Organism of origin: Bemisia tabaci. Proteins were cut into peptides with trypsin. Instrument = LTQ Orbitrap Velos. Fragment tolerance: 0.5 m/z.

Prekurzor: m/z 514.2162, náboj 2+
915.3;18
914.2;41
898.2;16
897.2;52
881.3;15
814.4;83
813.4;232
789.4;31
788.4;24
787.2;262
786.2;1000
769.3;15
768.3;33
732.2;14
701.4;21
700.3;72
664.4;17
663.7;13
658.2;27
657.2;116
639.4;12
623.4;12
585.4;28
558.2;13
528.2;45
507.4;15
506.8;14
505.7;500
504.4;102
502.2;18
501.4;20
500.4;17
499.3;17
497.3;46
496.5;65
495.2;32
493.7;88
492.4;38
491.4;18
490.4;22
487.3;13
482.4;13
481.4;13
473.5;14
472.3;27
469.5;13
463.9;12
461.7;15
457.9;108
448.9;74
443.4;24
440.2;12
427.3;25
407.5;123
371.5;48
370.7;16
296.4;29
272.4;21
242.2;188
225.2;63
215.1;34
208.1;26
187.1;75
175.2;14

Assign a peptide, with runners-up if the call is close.
LQEETMC(mmts)K (prob. 99%)

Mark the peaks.
225.2 = b2-NH3 | 242.2 = b2 | 457.9 = y7++ | 528.2 = y4 | 657.2 = y5 | 658.2 = y5 isotope | 768.3 = y6-H2O | 769.3 = y6-H2O isotope | 786.2 = y6 | 787.2 = y6 isotope | 897.2 = y7-NH3 | 898.2 = y7-NH3 isotope | 914.2 = y7 | 915.3 = y7 isotope

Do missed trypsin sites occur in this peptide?
Missed sites: 0.

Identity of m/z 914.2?
m/z 914.2 is labelled y7, which refers to the last 7 residues (QEETMCK), charge 1+.

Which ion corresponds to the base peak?
Ion: y6. m/z: 786.2. Corresponds to the last 6 residues (EETMCK), charge 1+.

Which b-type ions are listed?
b2.